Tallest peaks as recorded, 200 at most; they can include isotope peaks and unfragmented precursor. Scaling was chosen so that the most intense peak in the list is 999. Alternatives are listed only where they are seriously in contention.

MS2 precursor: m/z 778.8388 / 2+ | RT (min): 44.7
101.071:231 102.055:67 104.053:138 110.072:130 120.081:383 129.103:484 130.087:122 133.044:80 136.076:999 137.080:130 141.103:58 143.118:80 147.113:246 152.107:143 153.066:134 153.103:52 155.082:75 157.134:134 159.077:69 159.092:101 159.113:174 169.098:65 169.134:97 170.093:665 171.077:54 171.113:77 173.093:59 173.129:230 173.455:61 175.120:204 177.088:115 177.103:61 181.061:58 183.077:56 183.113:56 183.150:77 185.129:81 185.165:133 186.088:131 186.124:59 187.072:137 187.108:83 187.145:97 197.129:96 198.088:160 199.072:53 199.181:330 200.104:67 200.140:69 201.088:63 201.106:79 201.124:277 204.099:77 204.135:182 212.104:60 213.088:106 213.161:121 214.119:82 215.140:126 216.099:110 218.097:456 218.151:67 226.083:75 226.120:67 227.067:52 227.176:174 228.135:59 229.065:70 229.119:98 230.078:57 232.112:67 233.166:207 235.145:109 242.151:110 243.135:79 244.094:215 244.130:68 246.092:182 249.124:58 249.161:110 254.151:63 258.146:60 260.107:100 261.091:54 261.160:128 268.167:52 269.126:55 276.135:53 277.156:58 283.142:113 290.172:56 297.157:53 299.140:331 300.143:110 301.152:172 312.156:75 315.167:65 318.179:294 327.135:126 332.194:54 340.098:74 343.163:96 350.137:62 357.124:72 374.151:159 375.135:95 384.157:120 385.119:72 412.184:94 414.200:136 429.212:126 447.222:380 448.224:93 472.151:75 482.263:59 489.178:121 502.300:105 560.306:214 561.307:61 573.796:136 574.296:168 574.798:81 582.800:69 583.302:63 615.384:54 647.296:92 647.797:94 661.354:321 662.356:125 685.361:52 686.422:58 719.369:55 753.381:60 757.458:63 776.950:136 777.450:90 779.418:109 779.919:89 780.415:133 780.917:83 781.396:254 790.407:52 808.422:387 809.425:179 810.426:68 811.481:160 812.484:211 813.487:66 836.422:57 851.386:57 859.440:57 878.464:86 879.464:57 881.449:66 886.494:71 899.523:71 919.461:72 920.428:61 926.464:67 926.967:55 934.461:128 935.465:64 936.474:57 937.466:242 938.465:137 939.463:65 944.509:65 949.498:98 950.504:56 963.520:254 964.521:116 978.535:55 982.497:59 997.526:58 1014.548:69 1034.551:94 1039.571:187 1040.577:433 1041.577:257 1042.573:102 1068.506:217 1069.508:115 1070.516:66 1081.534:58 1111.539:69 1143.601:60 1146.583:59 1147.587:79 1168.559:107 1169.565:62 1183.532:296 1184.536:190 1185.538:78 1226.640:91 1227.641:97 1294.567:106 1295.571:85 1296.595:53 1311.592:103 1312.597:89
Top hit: NMQDMEFTIENGK - 0.99
Formula: C64H101N17O24S2
Calculated monoisotopic mass: 1555.6647 Da
Cleavages seen: 11 of 12
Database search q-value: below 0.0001
Peak identities: y1-H2O = 129.103; a2 = 218.097; y7 = 808.422; F immonium = 120.081; y4 = 447.222; y6 = 661.354; y10 = 1183.532; y3 = 318.179; y1 = 147.113; y8 = 937.466; Q immonium = 101.071; y9 = 1068.506; y5 = 560.306; y10 13C = 1184.536; b2 = 246.092; y2 = 204.135; y7 13C = 809.425; y3-NH3 = 301.152; b3 = 374.151; M immonium = 104.053; y8 13C = 938.465; internal-IENG = 414.200; y4-H2O = 429.212; y6 13C = 662.356; y1-NH3 = 130.087; b4 = 489.178; y9 13C = 1069.508; y11-NH3 = 1294.567; y11 = 1311.592; internal-MQD = 375.135; y11-H2O^2 13C = 647.797; y4 13C = 448.224; y11-H2O^2 = 647.296; y11 13C = 1312.597; y11-NH3 13C = 1295.571; y2-NH3 = 187.108; y10 13C2 = 1185.538; b4-NH3 = 472.151; y8-H2O = 919.461; b3-NH3 = 357.124; b2-NH3 = 229.065; y7 13C2 = 810.426; E immonium = 102.055; y9 13C2 = 1070.516; y8 13C2 = 939.463; y5 13C = 561.307; y2-H2O = 186.124; y7-H2O = 790.407

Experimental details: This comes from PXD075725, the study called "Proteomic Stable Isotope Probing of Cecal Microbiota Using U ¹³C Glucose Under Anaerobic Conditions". Experimental condition: organism: mouse cecal microbiota; treatment: 100% U-13C glucose labelling; medium: deoxygenated M9 medium with 0.3 g/L sodium thioglycolate; setting: anaerobic incubation. The digest was prepared with trypsin. MS2 spectra: HCD, acquired on Orbitrap Fusion Lumos.